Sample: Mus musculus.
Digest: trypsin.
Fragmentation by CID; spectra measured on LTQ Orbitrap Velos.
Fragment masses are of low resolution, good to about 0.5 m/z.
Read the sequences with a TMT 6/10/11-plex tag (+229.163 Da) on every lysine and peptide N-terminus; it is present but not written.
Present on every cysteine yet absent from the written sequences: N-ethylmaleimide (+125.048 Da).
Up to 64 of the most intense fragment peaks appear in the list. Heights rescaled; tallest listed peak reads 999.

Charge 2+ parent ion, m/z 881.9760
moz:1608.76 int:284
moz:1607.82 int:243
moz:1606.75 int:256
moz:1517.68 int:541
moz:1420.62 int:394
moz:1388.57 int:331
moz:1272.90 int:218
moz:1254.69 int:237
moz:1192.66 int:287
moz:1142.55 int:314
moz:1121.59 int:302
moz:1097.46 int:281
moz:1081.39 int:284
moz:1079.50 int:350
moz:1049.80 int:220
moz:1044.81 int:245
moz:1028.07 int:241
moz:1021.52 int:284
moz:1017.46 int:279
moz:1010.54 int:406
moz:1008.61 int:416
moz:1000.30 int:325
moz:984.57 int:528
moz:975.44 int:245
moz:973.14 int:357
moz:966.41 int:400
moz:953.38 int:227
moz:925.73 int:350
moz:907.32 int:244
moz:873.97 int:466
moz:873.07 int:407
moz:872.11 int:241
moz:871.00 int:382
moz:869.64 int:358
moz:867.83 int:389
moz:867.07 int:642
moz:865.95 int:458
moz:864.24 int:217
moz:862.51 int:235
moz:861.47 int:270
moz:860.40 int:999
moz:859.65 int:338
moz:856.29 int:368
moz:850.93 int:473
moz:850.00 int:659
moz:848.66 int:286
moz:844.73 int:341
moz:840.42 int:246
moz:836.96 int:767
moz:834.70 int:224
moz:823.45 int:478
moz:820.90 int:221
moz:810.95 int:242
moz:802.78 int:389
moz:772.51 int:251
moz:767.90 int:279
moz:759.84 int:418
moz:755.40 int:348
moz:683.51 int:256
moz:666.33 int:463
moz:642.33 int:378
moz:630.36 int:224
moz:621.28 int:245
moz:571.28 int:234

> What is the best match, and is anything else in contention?
LCALQTIYGAEAR (confidence 99%)

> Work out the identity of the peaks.
571.28: b2
642.33: b3
666.33: y6
755.40: b4
873.07: prec-H2O 2+
984.57: b6
1008.61: y9
1097.46: b7
1121.59: y10
1192.66: y11
1388.57: b10
1420.62: y12
1517.68: b11

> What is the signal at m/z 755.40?
That peak, m/z 755.40, is b4: the first 4 residues (LCAL), charge 1+.

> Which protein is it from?
Succinate dehydrogenase [ubiquinone] flavoprotein subunit, mitochondrial (Sdha, Q8K2B3), residues 573 to 585.